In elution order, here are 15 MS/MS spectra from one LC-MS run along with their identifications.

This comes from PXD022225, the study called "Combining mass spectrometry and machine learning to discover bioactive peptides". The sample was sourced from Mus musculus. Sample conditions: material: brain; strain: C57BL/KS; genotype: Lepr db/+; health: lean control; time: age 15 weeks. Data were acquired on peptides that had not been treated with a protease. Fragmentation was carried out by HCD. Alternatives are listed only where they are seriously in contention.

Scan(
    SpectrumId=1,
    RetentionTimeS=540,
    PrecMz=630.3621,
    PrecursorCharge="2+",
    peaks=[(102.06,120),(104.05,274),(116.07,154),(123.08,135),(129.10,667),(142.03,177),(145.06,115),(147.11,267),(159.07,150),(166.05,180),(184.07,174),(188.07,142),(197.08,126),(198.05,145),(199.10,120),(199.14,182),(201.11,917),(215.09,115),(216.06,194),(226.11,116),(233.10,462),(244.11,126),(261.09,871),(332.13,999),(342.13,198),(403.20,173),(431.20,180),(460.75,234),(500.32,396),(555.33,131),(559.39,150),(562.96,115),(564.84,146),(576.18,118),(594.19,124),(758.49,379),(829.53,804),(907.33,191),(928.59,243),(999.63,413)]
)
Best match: MEAVAAQGKVKK (very strong)
Monoisotopic mass: 1258.7067 Da
Precursor error: +2.3 ppm
Precursor neutral mass: 1258.710 Da
Residues the ladder does not order: A6-Q7, G8-K11
Identified fragments:
y1 147.11
y5 559.39
y7 758.49
y8 829.53
y9 928.59
y10 999.63
y10^2 500.32
y11^2 564.84
b2 261.09
b3 332.13
b4 431.20
y1-18 129.10
a2 233.10
a4 403.20
imm. E 102.06
imm. M 104.05

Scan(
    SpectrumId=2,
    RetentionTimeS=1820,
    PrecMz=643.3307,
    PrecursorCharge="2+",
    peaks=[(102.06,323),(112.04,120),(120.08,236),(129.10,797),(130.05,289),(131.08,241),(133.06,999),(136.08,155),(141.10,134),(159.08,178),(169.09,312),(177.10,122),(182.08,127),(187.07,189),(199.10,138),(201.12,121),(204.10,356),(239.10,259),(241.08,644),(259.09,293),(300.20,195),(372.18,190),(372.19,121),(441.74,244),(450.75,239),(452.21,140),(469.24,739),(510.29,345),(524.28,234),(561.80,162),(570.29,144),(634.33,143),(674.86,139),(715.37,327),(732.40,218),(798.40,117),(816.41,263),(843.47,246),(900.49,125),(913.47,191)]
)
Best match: RALSTGEKGFGY (strong)
Monoisotopic mass: 1284.6463 Da
Precursor error: +0.5 ppm
Precursor neutral mass: 1284.647 Da
Residues the ladder does not order: R1-E7
Identified fragments:
y1 182.08
y2 239.10
b7 715.37
b8 843.47
b9 900.49
b9^2 450.75
b10^2 524.28
b9-18^2 441.74
precursor-18^2 634.33
internal GEKG 372.19
imm. E 102.06
imm. F 120.08
imm. Y 136.08

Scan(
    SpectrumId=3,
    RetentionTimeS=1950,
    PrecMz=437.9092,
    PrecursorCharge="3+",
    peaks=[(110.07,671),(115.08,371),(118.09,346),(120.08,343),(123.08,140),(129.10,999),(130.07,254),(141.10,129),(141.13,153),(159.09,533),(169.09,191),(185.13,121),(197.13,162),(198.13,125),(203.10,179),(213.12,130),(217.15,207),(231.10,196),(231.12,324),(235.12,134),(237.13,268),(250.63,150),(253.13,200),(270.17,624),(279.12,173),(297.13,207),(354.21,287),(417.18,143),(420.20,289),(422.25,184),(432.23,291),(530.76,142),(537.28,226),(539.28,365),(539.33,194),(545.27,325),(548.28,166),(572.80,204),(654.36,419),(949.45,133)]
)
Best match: KTEWLDGKHVV (very strong)
Monoisotopic mass: 1310.6983 Da
Precursor error: +5.7 ppm
Precursor neutral mass: 1310.706 Da
Residues the ladder does not order: K1-W4, G7-K8
Identified fragments:
y1 118.09
y2 217.15
y3 354.21
y5 539.33
y5^2 270.17
y6 654.36
b4 545.27
b9^2 548.28
b2-17 213.12
b9-18^2 539.28
precursor-17^3 432.23
internal TE-28 203.10
internal TE 231.10
internal HV 237.13
internal TEW 417.18
internal GKHV 422.25
imm. H 110.07
imm. W 159.09

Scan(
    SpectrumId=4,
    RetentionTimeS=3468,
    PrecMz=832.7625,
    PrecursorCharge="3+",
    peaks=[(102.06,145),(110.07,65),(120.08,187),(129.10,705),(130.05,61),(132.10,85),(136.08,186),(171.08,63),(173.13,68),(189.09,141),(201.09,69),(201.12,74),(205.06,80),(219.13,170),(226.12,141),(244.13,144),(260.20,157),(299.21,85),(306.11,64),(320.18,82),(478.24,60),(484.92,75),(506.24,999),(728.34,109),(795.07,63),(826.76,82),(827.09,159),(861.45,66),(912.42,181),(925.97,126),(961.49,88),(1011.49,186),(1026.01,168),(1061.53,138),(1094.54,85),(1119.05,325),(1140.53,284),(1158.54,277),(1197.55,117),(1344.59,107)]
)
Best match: NRELSAERPLNEQIAEAEADKI (strong)
Monoisotopic mass: 2495.2616 Da
Precursor error: +1.6 ppm
Precursor neutral mass: 2495.266 Da
Residues the ladder does not order: N1-A15
Identified fragments:
y1 132.10
y2 260.20
b15^2 861.45
b16^2 925.97
b17^2 961.49
b18^2 1026.01
b19^2 1061.53
b20^2 1119.05
precursor-18^3 826.76
precursor-17^3 827.09
imm. E 102.06

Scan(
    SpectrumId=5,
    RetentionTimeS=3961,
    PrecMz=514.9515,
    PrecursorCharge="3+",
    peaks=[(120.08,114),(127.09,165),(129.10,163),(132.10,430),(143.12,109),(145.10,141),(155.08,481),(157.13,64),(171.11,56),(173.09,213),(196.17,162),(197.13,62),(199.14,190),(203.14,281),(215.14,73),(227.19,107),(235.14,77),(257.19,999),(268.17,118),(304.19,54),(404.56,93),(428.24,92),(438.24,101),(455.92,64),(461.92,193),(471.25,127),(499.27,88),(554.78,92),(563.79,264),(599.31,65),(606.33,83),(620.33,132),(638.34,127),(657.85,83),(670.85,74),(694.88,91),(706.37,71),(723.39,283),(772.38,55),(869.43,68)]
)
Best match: PGIADRMQKEITAL (very strong)
Monoisotopic mass: 1541.8236 Da
Precursor error: +5.9 ppm
Precursor neutral mass: 1541.833 Da
Residues the ladder does not order: A4-Q8
Identified fragments:
y1 132.10
y2 203.14
y3 304.19
y11^2 638.34
y12^2 694.88
y13^2 723.39
b2 155.08
b3 268.17
b8 869.43
b9^2 499.27
b10^2 563.79
b11^2 620.33
b12^2 670.85
b13^2 706.37
b10-18^2 554.78
a2 127.09
internal GI-28 143.12
internal TA-28 145.10
internal GI 171.11
internal TA 173.09
internal IT-18 197.13
internal IT 215.14

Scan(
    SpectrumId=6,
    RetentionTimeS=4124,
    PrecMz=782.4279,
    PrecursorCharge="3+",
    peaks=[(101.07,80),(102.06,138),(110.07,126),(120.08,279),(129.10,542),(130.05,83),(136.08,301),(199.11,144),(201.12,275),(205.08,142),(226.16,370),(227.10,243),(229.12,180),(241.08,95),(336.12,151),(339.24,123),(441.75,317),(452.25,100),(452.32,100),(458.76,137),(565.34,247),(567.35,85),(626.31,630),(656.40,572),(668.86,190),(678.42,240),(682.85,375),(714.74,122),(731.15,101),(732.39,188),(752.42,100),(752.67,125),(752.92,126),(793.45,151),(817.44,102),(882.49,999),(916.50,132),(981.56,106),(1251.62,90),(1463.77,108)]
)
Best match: RKGM(ox)NTLVGYDLVPEPKIIDA (strong)
Monoisotopic mass: 2344.2461 Da
Precursor error: +6.7 ppm
Precursor neutral mass: 2344.262 Da
Residues the ladder does not order: R1-L7, G9-D11, P14-E15, P16-I19, D20-A21
Identified fragments:
y2 205.08
y6 656.40
y8 882.49
y8^2 441.75
y9 981.56
b7 817.44
b8 916.50
b8^2 458.76
b11 1251.62
b11^2 626.31
b12^2 682.85
b13 1463.77
b13^2 732.39
internal PE-28 199.11
internal DL-28 201.12
internal PK 226.16
internal PE 227.10
internal DL 229.12
internal GYD 336.12
internal PKI 339.24
internal PEPK 452.25
internal PKII 452.32
internal PEPKI 565.34
internal PKIID 567.35
internal PEPKII 678.42
imm. E 102.06
imm. Y 136.08

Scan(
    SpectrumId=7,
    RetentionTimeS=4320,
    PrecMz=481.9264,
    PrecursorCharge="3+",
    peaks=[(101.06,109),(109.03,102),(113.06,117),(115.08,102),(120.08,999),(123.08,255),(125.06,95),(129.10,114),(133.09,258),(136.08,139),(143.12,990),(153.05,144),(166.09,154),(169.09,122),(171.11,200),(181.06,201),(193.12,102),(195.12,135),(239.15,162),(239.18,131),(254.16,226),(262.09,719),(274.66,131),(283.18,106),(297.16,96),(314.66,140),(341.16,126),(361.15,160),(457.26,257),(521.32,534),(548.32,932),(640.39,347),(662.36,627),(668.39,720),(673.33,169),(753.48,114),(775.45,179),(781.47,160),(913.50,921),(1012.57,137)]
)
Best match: AVNM(ox)VPFPRLHF (strong)
Monoisotopic mass: 1442.7493 Da
Precursor error: +5.6 ppm
Precursor neutral mass: 1442.757 Da
Residues the ladder does not order: A1-V2, N3-M4, P6-H11
Identified fragments:
y1 166.09
y7 913.50
y7^2 457.26
y8 1012.57
b2 171.11
a2 143.12
internal VNM(ox) 361.15
imm. F 120.08
Likely also present: RPPLGFLNPRLY, charge 3, m/z 481.62; its peaks: b2 254.16, b5 521.32, y4 548.32, y5 662.36, b6 668.39, y6 775.45, b7 781.47

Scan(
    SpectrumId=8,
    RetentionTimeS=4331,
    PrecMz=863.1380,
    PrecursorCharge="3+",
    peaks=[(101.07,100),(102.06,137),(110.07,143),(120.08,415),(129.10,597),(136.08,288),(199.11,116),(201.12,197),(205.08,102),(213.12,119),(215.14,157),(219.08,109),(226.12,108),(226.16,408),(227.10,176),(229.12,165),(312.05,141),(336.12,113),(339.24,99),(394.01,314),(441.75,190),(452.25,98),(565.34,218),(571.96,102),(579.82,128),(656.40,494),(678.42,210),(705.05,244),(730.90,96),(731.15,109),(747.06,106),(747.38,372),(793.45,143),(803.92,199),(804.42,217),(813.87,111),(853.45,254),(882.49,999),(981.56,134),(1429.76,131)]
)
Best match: ELRKGM(ox)NTLVGYDLVPEPKIIDA (strong)
Monoisotopic mass: 2586.3727 Da
Precursor error: +7.5 ppm
Precursor neutral mass: 2586.392 Da
Residues the ladder does not order: E1-V10, G11-D13, P16-E17, P18-I21, D22-A23
Identified fragments:
y2 205.08
y6 656.40
y8 882.49
y8^2 441.75
y9 981.56
y13 1429.76
b10^2 579.82
b13^2 747.38
b14^2 803.92
b15^2 853.45
a1 102.06
a2 215.14
internal PE-28 199.11
internal DL-28 201.12
internal PK 226.16
internal PE 227.10
internal DL 229.12
internal GYD 336.12
internal PKI 339.24
internal PEPK 452.25
internal PEPKI 565.34
internal PEPKII 678.42
imm. Y 136.08
b14^2 iso1 804.42

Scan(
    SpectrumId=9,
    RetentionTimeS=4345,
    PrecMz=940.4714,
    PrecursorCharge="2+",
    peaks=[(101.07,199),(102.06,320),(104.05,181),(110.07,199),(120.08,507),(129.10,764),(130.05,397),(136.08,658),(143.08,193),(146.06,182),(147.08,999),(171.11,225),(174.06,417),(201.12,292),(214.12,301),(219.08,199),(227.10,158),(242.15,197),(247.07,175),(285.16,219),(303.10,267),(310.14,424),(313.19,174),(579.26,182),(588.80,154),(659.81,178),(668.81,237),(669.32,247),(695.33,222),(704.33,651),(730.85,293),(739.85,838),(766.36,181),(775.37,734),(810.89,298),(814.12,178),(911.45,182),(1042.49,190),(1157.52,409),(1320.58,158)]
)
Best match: (ac)-MEPLHKDAETAAAAAAVAA (strong)
Monoisotopic mass: 1878.9146 Da
Precursor error: +7.3 ppm
Precursor neutral mass: 1878.928 Da
Residues the ladder does not order: P3-A12, V17-A19
Identified fragments:
b1 174.06
b2 303.10
b12^2 668.81
b13^2 704.33
b14^2 739.85
b15^2 775.37
b16^2 810.89
y2-18 143.08
y3-18 242.15
y4-18 313.19
b12-18^2 659.81
b13-18^2 695.33
b14-18^2 730.85
b15-18^2 766.36
a1 146.06
internal AAA 214.12
internal AAAA 285.16
imm. E 102.06
imm. M 104.05
imm. H 110.07
b12^2 iso1 669.32

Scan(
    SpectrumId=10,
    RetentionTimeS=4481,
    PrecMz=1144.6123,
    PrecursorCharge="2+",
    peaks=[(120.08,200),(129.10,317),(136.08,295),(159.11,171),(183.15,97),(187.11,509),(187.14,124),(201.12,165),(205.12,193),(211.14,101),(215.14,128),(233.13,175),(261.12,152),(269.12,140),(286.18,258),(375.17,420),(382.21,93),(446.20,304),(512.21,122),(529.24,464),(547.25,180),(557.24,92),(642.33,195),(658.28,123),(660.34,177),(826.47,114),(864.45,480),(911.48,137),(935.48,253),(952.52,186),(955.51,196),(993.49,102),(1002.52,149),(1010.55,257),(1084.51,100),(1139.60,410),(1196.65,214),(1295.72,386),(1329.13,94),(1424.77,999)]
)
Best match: SVVPSPKVSDTVVEPYNATLSV (strong)
Monoisotopic mass: 2287.1947 Da
Precursor error: +6.7 ppm
Precursor neutral mass: 2287.210 Da
Residues the ladder does not order: S1-V2, P4-V12, P15-A18, T19-L20, S21-V22
Identified fragments:
y2 205.12
y8 864.45
y9 993.49
b2 187.11
b3 286.18
b12 1196.65
b13 1295.72
b14 1424.77
b18^2 935.48
a2 159.11
internal TL-28 187.14
internal TV 201.12
internal TL 215.14
internal PY-28 233.13
internal PY 261.12
internal PYN 375.17
internal PYNA 446.20
internal PYNAT 547.25
internal PYNATL 660.34
imm. Y 136.08

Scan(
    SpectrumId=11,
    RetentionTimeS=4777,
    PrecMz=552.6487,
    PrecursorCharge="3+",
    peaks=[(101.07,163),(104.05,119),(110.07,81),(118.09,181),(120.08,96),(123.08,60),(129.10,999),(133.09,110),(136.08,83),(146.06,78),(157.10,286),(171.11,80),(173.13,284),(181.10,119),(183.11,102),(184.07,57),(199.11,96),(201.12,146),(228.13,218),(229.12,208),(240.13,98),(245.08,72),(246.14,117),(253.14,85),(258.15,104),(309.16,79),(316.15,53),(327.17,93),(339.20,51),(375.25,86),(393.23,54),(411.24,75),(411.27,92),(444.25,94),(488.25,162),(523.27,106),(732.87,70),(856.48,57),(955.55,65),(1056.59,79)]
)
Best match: GVTVDELGKVLTPTQV (strong)
Monoisotopic mass: 1654.9142 Da
Precursor error: +6.1 ppm
Precursor neutral mass: 1654.924 Da
Residues the ladder does not order: G1-V2, V4-T12, P13-T14
Identified fragments:
y1 118.09
y2 246.14
y4 444.25
b2 157.10
b3 258.15
y2-18 228.13
y2-17 229.12
b3-18 240.13
b4-18 339.20
a2 129.10
internal LG 171.11
internal VT-28 173.13
internal TP-18 181.10
internal VT-18 183.11
internal TP 199.11
internal VT 201.12
internal DE 245.08
internal PTQ-18 309.16
internal TVD 316.15
internal PTQ 327.17
imm. Q 101.07

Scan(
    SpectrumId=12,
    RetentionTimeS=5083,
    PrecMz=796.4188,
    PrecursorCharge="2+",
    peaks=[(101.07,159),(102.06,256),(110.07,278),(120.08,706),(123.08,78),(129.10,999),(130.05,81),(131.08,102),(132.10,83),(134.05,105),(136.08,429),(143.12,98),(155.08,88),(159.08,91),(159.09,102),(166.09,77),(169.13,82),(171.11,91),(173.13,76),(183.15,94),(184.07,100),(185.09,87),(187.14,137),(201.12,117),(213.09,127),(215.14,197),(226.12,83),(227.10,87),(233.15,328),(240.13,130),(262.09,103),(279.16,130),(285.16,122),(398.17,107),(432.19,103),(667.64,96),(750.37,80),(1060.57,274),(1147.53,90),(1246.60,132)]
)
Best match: EKSYELPDGQVITI (strong)
Monoisotopic mass: 1590.8141 Da
Precursor error: +5.6 ppm
Precursor neutral mass: 1590.823 Da
Residues the ladder does not order: E1-L6, P7-Q10
Identified fragments:
y1 132.10
y2 233.15
b6 750.37
b10 1147.53
b11 1246.60
y2-18 215.14
b2-18 240.13
a1 102.06
internal GQV 285.16
internal PDGQ 398.17
imm. Q 101.07
imm. Y 136.08

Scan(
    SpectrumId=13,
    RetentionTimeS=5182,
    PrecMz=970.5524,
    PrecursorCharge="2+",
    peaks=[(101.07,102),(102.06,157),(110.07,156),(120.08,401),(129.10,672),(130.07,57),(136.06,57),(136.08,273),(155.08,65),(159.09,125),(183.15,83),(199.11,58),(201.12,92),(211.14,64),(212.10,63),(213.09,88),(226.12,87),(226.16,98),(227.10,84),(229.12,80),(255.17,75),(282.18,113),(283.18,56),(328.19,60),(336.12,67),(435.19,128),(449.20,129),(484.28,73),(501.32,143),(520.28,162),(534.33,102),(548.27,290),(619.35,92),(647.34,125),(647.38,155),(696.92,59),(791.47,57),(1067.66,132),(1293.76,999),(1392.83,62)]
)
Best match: VGYDLVPEPKIIDAALRA (strong)
Monoisotopic mass: 1939.0779 Da
Precursor error: +6.4 ppm
Precursor neutral mass: 1939.090 Da
Residues the ladder does not order: V1-D4, P7-E8, P9-D13, A14-A18
Identified fragments:
y5 501.32
y10 1067.66
y10^2 534.33
y12 1293.76
y12^2 647.38
y13 1392.83
y13^2 696.92
b4 435.19
b5 548.27
b6 647.34
a2 129.10
a5 520.28
a6 619.35
internal PE-28 199.11
internal DL-28 201.12
internal PK 226.16
internal PE 227.10
internal DL 229.12
internal DLV 328.19
internal GYD 336.12
internal GYDL 449.20
imm. E 102.06
imm. Y 136.08

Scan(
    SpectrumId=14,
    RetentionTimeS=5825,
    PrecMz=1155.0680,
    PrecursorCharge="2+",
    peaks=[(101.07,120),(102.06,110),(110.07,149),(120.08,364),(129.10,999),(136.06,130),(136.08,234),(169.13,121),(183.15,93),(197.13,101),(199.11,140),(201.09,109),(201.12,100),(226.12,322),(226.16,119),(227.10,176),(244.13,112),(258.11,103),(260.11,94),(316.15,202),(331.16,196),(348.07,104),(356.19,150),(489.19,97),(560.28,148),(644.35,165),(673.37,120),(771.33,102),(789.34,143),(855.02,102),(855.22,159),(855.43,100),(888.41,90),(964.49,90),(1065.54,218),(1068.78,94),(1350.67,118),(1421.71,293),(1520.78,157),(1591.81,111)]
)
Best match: SGSAADTQAVADAVTYQLGFHSI (strong)
Monoisotopic mass: 2308.0972 Da
Precursor error: +10.5 ppm
Precursor neutral mass: 2308.121 Da
Residues the ladder does not order: S1-D6, T7-Q8, D12-V14, Y16-Q17, G19-F20, H21-I23
Identified fragments:
y3 356.19
y5 560.28
y6 673.37
y8 964.49
y9 1065.54
y12 1350.67
y13 1421.71
y14 1520.78
y15 1591.81
b6 489.19
b9 789.34
b10 888.41
y2-18 201.12
b9-18 771.33
internal AAD 258.11
imm. Q 101.07
imm. H 110.07
imm. F 120.08
imm. Y 136.08

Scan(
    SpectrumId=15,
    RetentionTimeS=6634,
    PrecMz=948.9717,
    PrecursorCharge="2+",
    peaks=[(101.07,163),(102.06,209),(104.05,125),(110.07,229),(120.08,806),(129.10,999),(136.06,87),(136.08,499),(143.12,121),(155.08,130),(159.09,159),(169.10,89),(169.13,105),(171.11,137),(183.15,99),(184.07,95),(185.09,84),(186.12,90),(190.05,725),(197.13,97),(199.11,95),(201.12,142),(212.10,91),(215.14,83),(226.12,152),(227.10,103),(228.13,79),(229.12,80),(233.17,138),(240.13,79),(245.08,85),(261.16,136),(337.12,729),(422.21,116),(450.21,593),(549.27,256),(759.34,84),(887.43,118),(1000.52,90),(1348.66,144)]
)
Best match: (ac)-M(ox)FLVNSFLKGGGGGGGGGGLG (strong)
Monoisotopic mass: 1895.9200 Da
Precursor error: +4.7 ppm
Precursor neutral mass: 1895.929 Da
Residues the ladder does not order: N5-F7, G10-G21
Identified fragments:
y12 759.34
y13 887.43
y14 1000.52
y17 1348.66
b1 190.05
b2 337.12
b3 450.21
b4 549.27
y2-18 171.11
y3-18 228.13
a3 422.21
internal KG 186.12
internal FL-28 233.17
internal FL 261.16
imm. M 104.05
imm. F 120.08